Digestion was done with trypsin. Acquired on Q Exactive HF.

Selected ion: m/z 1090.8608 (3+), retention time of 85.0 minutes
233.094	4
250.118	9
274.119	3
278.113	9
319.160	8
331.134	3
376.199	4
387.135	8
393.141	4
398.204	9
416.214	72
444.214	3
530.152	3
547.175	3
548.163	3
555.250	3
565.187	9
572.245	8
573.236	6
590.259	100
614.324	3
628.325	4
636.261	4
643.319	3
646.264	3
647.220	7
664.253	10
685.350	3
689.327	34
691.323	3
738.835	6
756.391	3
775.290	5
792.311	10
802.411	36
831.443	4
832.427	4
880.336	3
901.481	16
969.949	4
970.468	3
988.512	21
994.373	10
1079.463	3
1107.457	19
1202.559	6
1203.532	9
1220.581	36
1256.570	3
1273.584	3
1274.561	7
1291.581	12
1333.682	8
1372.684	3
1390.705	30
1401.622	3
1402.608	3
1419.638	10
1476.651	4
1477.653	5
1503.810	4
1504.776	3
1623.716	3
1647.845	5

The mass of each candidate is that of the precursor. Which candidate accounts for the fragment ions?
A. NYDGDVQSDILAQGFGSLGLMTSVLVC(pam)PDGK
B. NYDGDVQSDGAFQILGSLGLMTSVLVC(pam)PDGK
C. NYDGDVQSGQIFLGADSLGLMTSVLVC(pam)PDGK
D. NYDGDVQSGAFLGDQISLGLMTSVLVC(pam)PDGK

NYDGDVQSDILAQGFGSLGLMTSVLVC(pam)PDGK, option A.

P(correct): 0.99
Explained peaks:
233.094: MT internal
250.118: a2
274.119: VC(pam) internal
278.113: b2
319.160: y3
387.135: C(pam)PD internal
393.141: b3
398.204: y4-H2O
416.214: y4
547.175: b5-H2O
548.163: b5-NH3
565.187: b5
572.245: y5-H2O
573.236: y5-NH3
590.259: y5
636.261: a6
664.253: b6
689.327: y6
775.290: b7-NH3
792.311: b7
802.411: y7
901.481: y8
988.512: y9
994.373: b9
1079.463: a10
1107.457: b10
1274.561: b12-NH3
1291.581: b12
1333.682: y12
1372.684: y13-H2O
1390.705: y13
1401.622: b13-H2O
1402.608: b13-NH3
1419.638: b13
1476.651: b14
1477.653: b14+i
1623.716: b15
1647.845: y16